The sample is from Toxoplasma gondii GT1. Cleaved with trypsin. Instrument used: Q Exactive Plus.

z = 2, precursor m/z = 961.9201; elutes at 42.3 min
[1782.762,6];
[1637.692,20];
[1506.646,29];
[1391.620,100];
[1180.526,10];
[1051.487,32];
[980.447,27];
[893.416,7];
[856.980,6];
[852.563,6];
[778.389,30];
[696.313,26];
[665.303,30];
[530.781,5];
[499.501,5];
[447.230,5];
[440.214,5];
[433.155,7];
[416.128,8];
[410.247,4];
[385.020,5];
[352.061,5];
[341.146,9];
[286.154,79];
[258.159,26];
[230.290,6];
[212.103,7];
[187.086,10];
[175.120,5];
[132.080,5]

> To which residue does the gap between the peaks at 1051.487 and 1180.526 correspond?
Delta = 129.039; match: glutamate (E) (residue mass 129.043).

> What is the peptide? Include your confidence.
#1 VWMDPNEASDISMANSR, probability 0.99

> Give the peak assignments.
175.120  y1+
447.230  y4+
665.303  y6+
778.389  y7+
893.416  y8+
980.447  y9+
1051.487  y10+
1180.526  y11+
1391.620  y13+
696.313  y13++
1506.646  y14+
1637.692  y15+
286.154  b2+
258.159  a2+
212.103  int PN
341.146  int PNE
433.155  int WMD

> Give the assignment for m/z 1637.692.
The signal at m/z 1637.692 corresponds to y15+, namely the last 15 residues (MDPNEASDISMANSR), charge 1+.

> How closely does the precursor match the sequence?
The theoretical value, m/z 961.9222, yields a relative error of -2.2 ppm.